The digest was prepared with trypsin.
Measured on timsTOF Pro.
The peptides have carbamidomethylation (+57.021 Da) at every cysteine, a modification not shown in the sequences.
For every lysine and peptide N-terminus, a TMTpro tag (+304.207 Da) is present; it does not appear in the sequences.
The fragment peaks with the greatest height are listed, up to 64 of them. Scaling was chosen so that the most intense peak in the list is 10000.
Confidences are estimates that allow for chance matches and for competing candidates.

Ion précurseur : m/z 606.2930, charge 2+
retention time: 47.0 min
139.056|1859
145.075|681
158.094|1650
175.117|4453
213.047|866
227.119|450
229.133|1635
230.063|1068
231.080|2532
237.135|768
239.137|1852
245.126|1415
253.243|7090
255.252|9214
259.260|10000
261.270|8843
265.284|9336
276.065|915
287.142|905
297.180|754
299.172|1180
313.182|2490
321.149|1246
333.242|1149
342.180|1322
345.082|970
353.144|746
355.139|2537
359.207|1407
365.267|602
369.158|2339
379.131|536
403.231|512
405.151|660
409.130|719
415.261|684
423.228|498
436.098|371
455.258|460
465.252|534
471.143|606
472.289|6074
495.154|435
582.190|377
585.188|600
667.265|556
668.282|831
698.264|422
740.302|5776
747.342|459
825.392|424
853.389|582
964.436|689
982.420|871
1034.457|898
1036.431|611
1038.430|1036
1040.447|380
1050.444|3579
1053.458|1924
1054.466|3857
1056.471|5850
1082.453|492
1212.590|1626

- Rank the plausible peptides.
  CCDIPSR
Probability: 0.95

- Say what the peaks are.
  y1-NH3: 158.09
y1: 175.12
y2-NH3: 245.13
y3-NH3: 342.18
y3: 359.21
y4-NH3: 455.26
b1: 465.25
y4: 472.29
b3: 740.30
y6: 747.34
a4: 825.39
b4: 853.39

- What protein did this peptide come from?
  Collagen alpha-1(XII) chain (H671_4g11986, A0A061I412), residues 2803 to 2809; it is shared, with other genes numbering 1.

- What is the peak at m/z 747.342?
  m/z 747.342 is labelled y6, which refers to the last 6 residues (CDIPSR), charge 1+.

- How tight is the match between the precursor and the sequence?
  Theoretical m/z = 606.2952, thus error = -3.7 ppm.